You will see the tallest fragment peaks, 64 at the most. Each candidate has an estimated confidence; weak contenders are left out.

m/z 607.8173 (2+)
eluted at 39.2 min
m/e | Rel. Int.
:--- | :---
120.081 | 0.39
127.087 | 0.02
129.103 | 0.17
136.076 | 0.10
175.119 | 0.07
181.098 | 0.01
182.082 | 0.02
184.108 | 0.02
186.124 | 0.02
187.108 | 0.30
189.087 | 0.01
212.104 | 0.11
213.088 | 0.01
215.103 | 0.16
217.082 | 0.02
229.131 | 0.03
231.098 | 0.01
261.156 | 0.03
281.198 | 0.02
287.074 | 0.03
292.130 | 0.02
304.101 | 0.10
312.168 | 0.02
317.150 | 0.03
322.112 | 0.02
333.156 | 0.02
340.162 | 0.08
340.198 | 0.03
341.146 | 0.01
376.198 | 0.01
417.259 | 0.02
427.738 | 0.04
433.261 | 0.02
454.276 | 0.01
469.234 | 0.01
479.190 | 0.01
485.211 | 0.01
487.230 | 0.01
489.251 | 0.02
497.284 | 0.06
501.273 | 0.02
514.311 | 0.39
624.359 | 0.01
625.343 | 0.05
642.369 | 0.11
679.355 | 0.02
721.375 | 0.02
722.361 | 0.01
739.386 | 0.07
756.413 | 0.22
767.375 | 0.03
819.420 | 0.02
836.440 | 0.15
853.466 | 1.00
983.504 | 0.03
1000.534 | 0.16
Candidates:
1. DVFPNQPGGKR [0.99]
PTMs: none
Elemental formula: C53H83N17O16
Calculated mass: 1213.6204 Da
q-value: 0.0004
Taxon: Homo sapiens
Assignments: [(120.081, "Imm-F"), (175.119, "y1"), (184.108, "int(PN-CO)"), (186.124, "int(GK)"), (187.108, "a2"), (212.104, "int(PN)"), (215.103, "b2"), (340.162, "int(PNQ)"), (340.198, "int(PGGK)"), (417.259, "y4"), (487.230, "int(FPNQ)"), (497.284, "y5-NH3"), (514.311, "y5"), (625.343, "y6-NH3"), (642.369, "y6"), (739.386, "y7-NH3"), (756.413, "y7"), (836.440, "y8-NH3"), (853.466, "y8"), (983.504, "y9-NH3"), (1000.534, "y9")]

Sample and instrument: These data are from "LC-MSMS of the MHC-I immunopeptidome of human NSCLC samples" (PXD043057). The sample is from Homo sapiens. Sample details: material: lung tumor tissue; clinical group: non-small cell lung carcinoma; extract: MHC class I immunoprecipitation (W6/32), eluted peptides. The peptides went into the measurement without being digested by a protease. Recorded on orbitrap.